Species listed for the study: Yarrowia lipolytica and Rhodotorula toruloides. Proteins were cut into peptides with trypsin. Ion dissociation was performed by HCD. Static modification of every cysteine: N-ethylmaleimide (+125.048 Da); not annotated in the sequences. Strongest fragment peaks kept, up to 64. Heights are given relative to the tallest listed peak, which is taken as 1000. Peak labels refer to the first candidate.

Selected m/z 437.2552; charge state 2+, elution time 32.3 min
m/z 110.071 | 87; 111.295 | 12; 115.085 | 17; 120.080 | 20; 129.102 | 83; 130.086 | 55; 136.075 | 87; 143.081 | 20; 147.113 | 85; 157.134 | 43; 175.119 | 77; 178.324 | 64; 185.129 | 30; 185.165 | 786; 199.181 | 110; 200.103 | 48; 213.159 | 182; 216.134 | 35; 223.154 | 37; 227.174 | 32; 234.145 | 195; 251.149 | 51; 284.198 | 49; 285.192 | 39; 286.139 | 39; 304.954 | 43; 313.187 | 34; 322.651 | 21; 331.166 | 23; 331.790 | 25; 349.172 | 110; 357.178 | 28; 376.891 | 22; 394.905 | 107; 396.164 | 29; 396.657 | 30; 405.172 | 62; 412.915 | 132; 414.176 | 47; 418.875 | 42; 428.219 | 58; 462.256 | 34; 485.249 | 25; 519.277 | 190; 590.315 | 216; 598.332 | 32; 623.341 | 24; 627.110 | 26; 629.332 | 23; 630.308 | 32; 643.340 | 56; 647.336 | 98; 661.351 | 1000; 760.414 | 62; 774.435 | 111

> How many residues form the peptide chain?
Number of residues: 9.

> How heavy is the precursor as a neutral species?
With 1.00728 as the proton mass, (m/z − 1.00728) × 2 = 872.496 Da.

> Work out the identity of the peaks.
661.351 y(7)+, 185.165 a(2)+, 590.315 y(6)+, 234.145 y(2)+, 519.277 y(5)+, 213.159 b(2)+, 774.435 y(8)+, 349.172 y(3)+, 147.113 y(1)+, 129.102 y(1)-H2O+, 643.340 y(7)-H2O+, 130.086 y(1)-NH3+, 284.198 b(3)+, 200.103 internal AAG, 157.134 internal IA-CO, 286.139 internal GLD, 216.134 y(2)-H2O+, 462.256 y(4)+, 313.187 internal IAAG, 185.129 internal IA, 357.178 internal AGLD, 143.081 internal AA, 115.085 internal AA-CO

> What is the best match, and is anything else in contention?
VIAAGLDSK (prob. 0.99)

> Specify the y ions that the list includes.
y1, y2, y3, y4, y5, y6, y7 and y8.

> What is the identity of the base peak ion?
Ion: y(7)+. m/z: 661.351. Corresponds to the last 7 residues (AAGLDSK), charge 1+.

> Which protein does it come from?
Uncharacterized protein (FGENESH: predicted gene_5.106, A0A0K3CDS1, Rhodotorula toruloides), residues 1127 to 1135 (not unique: other genes encoding it, 3).

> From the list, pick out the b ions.
b2 and b3.